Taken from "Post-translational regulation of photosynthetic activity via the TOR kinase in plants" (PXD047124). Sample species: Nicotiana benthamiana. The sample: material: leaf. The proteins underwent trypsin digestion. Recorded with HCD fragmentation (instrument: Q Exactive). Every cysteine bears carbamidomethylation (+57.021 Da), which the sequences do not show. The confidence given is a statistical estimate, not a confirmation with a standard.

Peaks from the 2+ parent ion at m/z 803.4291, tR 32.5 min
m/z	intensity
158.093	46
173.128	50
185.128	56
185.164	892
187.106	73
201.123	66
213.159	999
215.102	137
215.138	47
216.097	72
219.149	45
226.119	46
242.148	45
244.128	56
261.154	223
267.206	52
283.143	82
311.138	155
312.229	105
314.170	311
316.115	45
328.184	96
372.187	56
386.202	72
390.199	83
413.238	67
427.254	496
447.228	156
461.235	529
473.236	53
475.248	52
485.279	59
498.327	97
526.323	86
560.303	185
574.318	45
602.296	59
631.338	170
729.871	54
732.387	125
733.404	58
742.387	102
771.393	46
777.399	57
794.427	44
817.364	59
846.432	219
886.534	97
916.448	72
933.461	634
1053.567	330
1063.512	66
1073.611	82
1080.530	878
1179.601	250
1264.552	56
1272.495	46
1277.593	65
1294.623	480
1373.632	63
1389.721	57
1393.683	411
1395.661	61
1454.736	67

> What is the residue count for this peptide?
Number of residues: 15.

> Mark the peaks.
185.164 a2; 187.106 int VD-CO; 213.159 b2; 215.102 int VD; 216.097 int NT; 242.148 int AVA; 244.128 y2-NH3; 261.154 y2; 312.229 b3; 314.170 int VVD; 372.187 y3-H2O; 386.202 int NTAV; 390.199 y3; 413.238 int VVDV; 427.254 b4; 461.235 y4; 498.327 a5; 526.323 b5; 560.303 y5; 631.338 y6; 732.387 y7; 794.427 precursor-H2O++; 846.432 y8; 933.461 y9; 1063.512 y10-NH3; 1080.530 y10; 1179.601 y11; 1277.593 y12-NH3; 1294.623 y12; 1393.683 y13

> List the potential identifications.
{"LVVDVFSNTAVAENK": 0.99}

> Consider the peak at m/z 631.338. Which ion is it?
m/z: 631.338 | Ion: y6 | Description: the last 6 residues (AVAENK), charge 1+